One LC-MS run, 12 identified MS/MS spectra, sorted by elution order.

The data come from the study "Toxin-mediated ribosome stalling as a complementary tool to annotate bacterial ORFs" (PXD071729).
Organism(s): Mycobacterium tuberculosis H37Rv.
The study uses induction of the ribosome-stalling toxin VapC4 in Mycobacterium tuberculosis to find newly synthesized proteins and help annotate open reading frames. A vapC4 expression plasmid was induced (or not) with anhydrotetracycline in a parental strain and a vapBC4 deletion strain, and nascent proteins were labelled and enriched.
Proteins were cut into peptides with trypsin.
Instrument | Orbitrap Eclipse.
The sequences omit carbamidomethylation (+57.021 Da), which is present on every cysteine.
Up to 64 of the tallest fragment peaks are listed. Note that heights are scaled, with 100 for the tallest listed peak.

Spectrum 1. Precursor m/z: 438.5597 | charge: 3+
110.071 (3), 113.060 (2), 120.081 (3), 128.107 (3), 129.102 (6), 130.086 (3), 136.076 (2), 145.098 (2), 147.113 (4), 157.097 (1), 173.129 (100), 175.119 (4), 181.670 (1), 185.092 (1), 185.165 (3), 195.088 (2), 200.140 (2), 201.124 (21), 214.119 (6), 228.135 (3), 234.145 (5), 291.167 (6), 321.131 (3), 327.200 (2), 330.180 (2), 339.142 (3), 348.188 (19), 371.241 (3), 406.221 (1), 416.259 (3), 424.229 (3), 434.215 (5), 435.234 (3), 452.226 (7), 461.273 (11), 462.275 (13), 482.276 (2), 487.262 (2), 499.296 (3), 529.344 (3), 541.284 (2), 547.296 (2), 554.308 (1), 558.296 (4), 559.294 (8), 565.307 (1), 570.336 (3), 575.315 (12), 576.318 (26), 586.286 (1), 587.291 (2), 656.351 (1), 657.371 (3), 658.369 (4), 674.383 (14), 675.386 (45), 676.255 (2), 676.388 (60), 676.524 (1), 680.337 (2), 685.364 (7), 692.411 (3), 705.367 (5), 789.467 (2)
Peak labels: imm. H = 110.071; y1 = 175.119; b2 = 195.088; b4-H2O = 321.131; b4 = 339.142; y3-CH4SO = 371.241; a5 = 424.229; b5-H2O = 434.215; y3 = 435.234; b5 = 452.226; y4-CH4SO = 499.296; b6-H2O = 547.296; b6 = 565.307; y5-CH4SO = 570.336; b7 = 680.337; y6-CH4SO = 685.364
Best candidate: HGGSIIDAQIM(ox)R (90%)
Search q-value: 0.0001
Protein match: Probable S-adenosylmethionine-dependent methyltransferase Rv3030 (Rv3030, P9WJZ1)
Protein positions: 216-227
Species: Mycobacterium tuberculosis

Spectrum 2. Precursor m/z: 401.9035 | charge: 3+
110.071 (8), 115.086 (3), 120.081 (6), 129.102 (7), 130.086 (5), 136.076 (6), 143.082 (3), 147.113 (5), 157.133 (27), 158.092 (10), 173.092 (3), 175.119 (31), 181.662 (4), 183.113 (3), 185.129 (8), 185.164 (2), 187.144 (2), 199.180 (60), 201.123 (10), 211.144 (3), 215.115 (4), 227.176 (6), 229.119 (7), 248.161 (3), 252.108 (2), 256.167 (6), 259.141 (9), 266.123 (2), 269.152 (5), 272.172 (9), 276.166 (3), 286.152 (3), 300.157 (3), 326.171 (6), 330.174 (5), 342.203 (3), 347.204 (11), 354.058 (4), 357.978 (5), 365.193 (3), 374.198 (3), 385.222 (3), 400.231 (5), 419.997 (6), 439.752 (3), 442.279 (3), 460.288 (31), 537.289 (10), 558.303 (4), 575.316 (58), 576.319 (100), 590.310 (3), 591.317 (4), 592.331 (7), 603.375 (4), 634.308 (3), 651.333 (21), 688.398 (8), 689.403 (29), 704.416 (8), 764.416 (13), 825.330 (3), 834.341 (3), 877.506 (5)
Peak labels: imm. H = 110.071; a2 = 157.133; y1-NH3 = 158.092; y1 = 175.119; b2 = 185.129; b3 = 256.167; y4++ = 269.152; y2 = 272.172; y5++ = 326.171; internal INH = 365.193; y6-NH3++ = 374.198; y3 = 400.231; y4 = 537.289; y5-NH3 = 634.308; y5 = 651.333; y6 = 764.416; y7 = 877.506
Best candidate: ALAALINHQPR (99%)
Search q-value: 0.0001
Protein match: Probable cation-transporting ATPase I (ctpI, P9WPS5)
Protein positions: 213-223
Species: Mycobacterium tuberculosis
Probably co-isolated: LIDLATR (2+, m/z 401.25): b2 = 227.176; y2 = 276.166; b3 = 342.203; y3 = 347.204; y4 = 460.288; y5 = 575.316; y6 = 688.398

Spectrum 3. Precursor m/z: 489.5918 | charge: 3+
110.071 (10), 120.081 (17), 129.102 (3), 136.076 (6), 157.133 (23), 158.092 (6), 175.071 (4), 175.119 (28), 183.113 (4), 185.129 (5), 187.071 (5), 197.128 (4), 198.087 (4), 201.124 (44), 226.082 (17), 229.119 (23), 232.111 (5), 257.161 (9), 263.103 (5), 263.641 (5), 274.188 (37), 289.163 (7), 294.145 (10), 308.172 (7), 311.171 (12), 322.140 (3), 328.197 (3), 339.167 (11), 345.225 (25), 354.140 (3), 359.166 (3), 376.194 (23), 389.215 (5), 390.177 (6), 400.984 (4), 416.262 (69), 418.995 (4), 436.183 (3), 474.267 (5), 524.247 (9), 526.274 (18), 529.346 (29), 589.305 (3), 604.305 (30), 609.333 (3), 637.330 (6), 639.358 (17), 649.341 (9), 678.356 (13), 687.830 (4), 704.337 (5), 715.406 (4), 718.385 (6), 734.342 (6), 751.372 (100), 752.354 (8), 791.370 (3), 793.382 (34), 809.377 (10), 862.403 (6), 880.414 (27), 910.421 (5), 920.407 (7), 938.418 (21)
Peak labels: imm. H = 110.071; y1-NH3 = 158.092; y1 = 175.119; y2-NH3 = 257.161; y2 = 274.188; b3 = 308.172; y3-NH3 = 328.197; y3 = 345.225; internal HTD = 354.140; y4 = 416.262; b5 = 524.247; y5 = 529.346; a6 = 609.333; b6 = 637.330; y7 = 715.406; b7-H2O = 734.342; b7 = 752.354; b8-H2O = 791.370; b8 = 809.377; a9 = 910.421; b9-H2O = 920.407; b9 = 938.418
Best candidate: VAHTDLDGEIAAVR (99%)
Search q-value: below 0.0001
Protein match: histidine kinase (Rv3365c, Q93IG6)
Protein positions: 357-370
Species: Mycobacterium tuberculosis

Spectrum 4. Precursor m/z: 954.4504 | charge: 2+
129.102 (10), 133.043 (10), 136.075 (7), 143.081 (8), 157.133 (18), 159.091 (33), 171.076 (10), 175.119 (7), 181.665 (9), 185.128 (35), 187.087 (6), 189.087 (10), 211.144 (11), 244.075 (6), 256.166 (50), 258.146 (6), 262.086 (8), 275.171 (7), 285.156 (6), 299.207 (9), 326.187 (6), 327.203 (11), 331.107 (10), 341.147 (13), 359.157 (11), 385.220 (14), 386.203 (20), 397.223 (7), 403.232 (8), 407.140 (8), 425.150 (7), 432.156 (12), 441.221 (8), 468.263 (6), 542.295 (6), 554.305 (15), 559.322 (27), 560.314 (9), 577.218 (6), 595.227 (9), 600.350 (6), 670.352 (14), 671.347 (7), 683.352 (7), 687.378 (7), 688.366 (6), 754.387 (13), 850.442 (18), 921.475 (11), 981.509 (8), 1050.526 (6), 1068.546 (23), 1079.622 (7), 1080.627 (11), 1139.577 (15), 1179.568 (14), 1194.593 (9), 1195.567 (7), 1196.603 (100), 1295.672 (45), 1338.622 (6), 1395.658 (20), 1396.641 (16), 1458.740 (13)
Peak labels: imm. C(cam) = 133.043; imm. Y = 136.075; b2-H2O = 171.076; y1 = 175.119; b2 = 189.087; internal TC-H2O = 244.075; internal TC = 262.086; b3-H2O = 331.107; internal ASNL = 386.203; internal CTY-H2O = 407.140; internal CTY = 425.150; b4-H2O = 432.156; y3 = 441.221; y4 = 554.305; b5-H2O = 595.227; y5 = 683.352; y6 = 754.387; y7-NH3 = 850.442; y8 = 981.509; y9-H2O = 1050.526; y9 = 1068.546; y10 = 1139.577; y11-NH3 = 1179.568; y11 = 1196.603; y12 = 1295.672; y13 = 1458.740
Best candidate: STCTYVGASNLAELHER (99%)
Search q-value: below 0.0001
Protein match: GMP reductase (guaB1, P9WKI3)
Protein positions: 442-458
Species: Mycobacterium tuberculosis
Probably co-isolated: LAAAWGGSGSEAYQGVQQK (2+, m/z 954.47): b2 = 185.128; b3 = 256.166; y2 = 275.171; b4 = 327.203; y3 = 403.232; y5 = 559.322; y6 = 687.378; y8 = 921.475; y13 = 1338.622; y14 = 1395.658

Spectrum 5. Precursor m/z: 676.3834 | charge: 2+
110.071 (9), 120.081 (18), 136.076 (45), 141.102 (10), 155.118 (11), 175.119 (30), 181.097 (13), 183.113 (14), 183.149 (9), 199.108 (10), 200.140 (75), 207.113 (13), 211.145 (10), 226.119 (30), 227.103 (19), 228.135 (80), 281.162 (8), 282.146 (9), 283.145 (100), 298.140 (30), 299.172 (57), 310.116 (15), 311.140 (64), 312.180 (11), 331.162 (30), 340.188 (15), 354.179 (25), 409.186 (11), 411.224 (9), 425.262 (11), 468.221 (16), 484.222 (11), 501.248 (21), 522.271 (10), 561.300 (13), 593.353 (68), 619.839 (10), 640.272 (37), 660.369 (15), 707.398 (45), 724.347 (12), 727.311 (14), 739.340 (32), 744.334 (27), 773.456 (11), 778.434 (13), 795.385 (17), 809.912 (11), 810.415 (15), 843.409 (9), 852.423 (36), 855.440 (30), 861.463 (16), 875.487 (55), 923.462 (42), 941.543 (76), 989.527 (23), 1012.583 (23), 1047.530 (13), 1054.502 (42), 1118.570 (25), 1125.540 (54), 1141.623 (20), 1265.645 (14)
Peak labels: y1 = 175.119; a2 = 183.149; b2 = 211.145; b3 = 340.188; b4 = 411.224; y5 = 561.300; y12++ = 619.839; y6 = 660.369; y7 = 773.456; y9 = 941.543; y10 = 1012.583; y11 = 1141.623
Best candidate: LPEAPALVVTADR (90%)
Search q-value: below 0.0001
Protein match: Probable fatty-acid-CoA ligase FadD7 (Fatty-acid-CoA synthetase) (Fatty-acid-CoA synthase) (fadD7, O07169)
Protein positions: 20-32
Species: Mycobacterium tuberculosis
Probably co-isolated: NLAMALVGDHPGAS (2+, m/z 676.84): b2 = 228.135; b3 = 299.172; y4 = 331.162; y5 = 468.221; b5 = 501.248; y7 = 640.272; y8 = 739.340; y9 = 852.423; y10 = 923.462; y11 = 1054.502; y12 = 1125.540

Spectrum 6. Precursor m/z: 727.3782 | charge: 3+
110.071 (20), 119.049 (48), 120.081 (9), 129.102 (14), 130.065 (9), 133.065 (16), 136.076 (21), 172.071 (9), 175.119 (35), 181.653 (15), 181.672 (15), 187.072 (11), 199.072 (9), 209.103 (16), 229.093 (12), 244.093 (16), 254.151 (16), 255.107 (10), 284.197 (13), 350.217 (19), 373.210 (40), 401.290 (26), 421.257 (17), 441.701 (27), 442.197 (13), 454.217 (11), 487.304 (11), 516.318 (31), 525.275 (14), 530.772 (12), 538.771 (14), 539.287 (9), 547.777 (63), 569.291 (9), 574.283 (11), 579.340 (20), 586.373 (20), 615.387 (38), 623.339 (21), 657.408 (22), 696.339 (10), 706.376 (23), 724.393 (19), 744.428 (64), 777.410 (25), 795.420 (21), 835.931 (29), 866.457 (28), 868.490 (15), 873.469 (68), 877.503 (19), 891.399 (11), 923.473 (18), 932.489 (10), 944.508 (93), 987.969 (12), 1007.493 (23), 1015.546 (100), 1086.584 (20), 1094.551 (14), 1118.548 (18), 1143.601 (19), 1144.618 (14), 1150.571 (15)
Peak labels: imm. H = 110.071; internal GN = 172.071; y1 = 175.119; internal HA = 209.103; internal GNG = 229.093; b3 = 350.217; y3 = 401.290; b4 = 421.257; y4 = 516.318; b12-H2O++ = 538.771; b12++ = 547.777; b13-H2O++ = 574.283; y5 = 615.387; b6 = 623.339; b7-H2O = 706.376; b7 = 724.393; y6 = 744.428; b8-H2O = 777.410; b8 = 795.420; b9 = 866.457; y7 = 873.469; b10 = 923.473; y8 = 944.508; y9 = 1015.546; y10 = 1086.584; b12 = 1094.551; y11 = 1143.601
Best candidate: IVHAMATAAGNGAAAEEVDLLR (99%)
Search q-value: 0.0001
Protein match: Transmembrane protein (Rv0029, P71599)
Protein positions: 288-309
Species: Mycobacterium tuberculosis

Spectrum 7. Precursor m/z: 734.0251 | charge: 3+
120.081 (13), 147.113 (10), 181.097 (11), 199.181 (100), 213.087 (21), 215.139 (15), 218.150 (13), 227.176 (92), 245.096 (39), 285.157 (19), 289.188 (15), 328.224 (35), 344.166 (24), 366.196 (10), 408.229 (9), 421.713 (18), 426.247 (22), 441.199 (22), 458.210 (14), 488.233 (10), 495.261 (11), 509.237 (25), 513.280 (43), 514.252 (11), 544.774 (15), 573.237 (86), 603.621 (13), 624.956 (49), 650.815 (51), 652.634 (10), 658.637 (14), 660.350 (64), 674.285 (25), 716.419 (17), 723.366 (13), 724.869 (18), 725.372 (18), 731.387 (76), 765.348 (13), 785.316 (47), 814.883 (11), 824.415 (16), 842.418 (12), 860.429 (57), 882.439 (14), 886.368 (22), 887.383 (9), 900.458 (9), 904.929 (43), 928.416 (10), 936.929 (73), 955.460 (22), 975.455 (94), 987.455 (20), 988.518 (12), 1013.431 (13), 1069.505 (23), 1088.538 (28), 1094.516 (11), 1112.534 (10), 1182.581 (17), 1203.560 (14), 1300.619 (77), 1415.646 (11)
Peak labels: imm. F = 120.081; y1 = 147.113; a2 = 199.181; internal DP = 213.087; internal LT = 215.139; y2 = 218.150; b2 = 227.176; internal PM(ox) = 245.096; y3 = 289.188; b3 = 328.224; internal PM(ox)V = 344.166; y7++ = 366.196; y8-H2O++ = 421.713; y4 = 426.247; internal DPDL = 441.199; internal PM(ox)VN = 458.210; y9++ = 488.233; y5 = 513.280; y10++ = 544.774; internal PM(ox)VND = 573.237; y17+++ = 624.956; y12++ = 650.815; y18+++ = 658.637; y6 = 660.350; y7 = 731.387; y14++ = 765.348; y15++ = 814.883; y8-H2O = 842.418; y8 = 860.429; b8-H2O = 882.439; b8 = 900.458; y17-CH4SO++ = 904.929; y17-NH3++ = 928.416; y17++ = 936.929; y9 = 975.455; y18++ = 987.455; y10 = 1088.538; b10-H2O = 1094.516; b10 = 1112.534; y11 = 1203.560; y12 = 1300.619; y13 = 1415.646
Best candidate: LLTPM(ox)VNDPDLDEAFSHAAK (99%)
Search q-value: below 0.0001
Protein match: ESX-3 secretion system protein EccA3 (eccA3, P9WPI3)
Protein positions: 197-216
Species: Mycobacterium tuberculosis

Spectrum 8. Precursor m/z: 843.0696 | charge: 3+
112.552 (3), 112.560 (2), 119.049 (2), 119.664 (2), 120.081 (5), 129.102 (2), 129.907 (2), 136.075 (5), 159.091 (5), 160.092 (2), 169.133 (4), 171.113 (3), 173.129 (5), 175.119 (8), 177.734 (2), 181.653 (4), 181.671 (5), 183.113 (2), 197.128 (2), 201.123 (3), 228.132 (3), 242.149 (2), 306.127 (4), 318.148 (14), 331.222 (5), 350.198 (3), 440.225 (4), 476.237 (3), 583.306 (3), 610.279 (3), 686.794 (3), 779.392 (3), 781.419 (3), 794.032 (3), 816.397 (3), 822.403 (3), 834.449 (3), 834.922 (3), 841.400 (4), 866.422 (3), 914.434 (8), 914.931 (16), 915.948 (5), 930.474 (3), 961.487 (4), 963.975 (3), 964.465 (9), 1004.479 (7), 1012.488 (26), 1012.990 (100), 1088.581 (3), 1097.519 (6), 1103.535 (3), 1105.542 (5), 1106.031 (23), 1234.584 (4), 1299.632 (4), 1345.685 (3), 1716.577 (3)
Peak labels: imm. F = 120.081; imm. Y = 136.075; imm. W = 159.091; b2 = 171.113; y1 = 175.119; b3 = 318.148; y2 = 331.222; y6 = 866.422; y14++ = 914.434; y14++ isotope = 914.931; y15++ = 963.975; y16++ = 1012.488; y17++ = 1105.542
Best candidate: LGM(ox)WPVFVQEETVEYEQDRR (90%)
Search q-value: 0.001
Protein match: Conserved protein (Rv1919c, O53961)
Protein positions: 61-80
Species: Mycobacterium tuberculosis

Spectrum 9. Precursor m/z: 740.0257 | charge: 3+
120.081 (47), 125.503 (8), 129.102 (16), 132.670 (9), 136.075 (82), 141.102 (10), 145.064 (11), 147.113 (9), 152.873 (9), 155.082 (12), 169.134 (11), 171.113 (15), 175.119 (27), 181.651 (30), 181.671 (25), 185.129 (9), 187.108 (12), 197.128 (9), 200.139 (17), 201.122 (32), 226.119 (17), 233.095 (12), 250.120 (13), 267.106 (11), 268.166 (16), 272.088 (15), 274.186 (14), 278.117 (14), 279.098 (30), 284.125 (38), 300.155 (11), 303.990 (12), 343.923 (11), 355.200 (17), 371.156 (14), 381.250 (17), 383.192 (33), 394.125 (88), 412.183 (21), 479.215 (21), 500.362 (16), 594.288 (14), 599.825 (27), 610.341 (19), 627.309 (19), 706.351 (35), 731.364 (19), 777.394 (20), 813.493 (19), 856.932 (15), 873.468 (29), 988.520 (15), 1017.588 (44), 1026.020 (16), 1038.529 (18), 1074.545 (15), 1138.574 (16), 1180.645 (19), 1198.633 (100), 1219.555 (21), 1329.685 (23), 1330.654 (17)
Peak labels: imm. Y = 136.075; y1 = 175.119; y2 = 274.186; b2 = 279.098; internal PAD = 284.125; internal PADV = 383.192; b3 = 394.125; y9++ = 599.825; y6 = 873.468; y7 = 988.520; y9-H2O = 1180.645; y9 = 1198.633; y10 = 1329.685
Best candidate: YDDIPADVMPLDWYLHVR (90%)
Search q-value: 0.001
Protein match: Probable sugar transferase (Rv1516c, P71795)
Protein positions: 175-192
Species: Mycobacterium tuberculosis

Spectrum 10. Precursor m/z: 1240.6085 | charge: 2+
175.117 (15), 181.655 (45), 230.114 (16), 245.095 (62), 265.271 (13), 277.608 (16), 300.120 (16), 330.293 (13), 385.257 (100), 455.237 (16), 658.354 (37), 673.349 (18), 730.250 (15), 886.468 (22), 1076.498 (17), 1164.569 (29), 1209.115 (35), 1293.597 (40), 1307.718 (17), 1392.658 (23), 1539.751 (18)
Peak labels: y1 = 175.117; b3 = 230.114; internal PM(ox) = 245.095; y3 = 385.257; y6 = 658.354; y8 = 886.468; y19++ = 1076.498; y10 = 1164.569; y11 = 1293.597; y12 = 1392.658; y13 = 1539.751
Best candidate: TAGVSPM(ox)PLAFVEYDLDTGDPLR (90%)
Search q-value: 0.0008
Protein match: Medium/long-chain-fatty-acid--CoA ligase FadD6 (fadD6, O05307)
Protein positions: 364-386
Species: Mycobacterium tuberculosis

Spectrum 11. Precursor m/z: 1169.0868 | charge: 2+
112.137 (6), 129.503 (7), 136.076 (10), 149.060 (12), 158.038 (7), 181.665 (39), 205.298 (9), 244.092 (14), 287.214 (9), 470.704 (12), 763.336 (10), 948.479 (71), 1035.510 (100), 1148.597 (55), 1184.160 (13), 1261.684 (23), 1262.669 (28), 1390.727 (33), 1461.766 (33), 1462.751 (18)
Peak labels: imm. Y = 136.076; b3 = 244.092; b8 = 763.336; y8 = 948.479; y9 = 1035.510; y10 = 1148.597; y11 = 1261.684; y12 = 1390.727; y13 = 1461.766
Best candidate: AGDVGAYELAELLSPSLFAEER (90%)
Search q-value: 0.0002
Protein match: Probable DNA polymerase III subunit delta (holA, P71730)
Protein positions: 45-66
Species: Mycobacterium tuberculosis

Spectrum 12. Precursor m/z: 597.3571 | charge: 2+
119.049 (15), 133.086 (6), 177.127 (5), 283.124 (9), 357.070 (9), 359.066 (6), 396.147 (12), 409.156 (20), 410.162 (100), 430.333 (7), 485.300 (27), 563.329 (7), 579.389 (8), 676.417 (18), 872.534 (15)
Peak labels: y9++ = 485.300; y5 = 563.329; y6 = 676.417; b9 = 872.534
Best candidate: (pyro)-QLPPVIAAVFR (90%)
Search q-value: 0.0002
Protein match: Probable lipase LipE (lipE, P72041)
Protein positions: 246-256
Species: Mycobacterium tuberculosis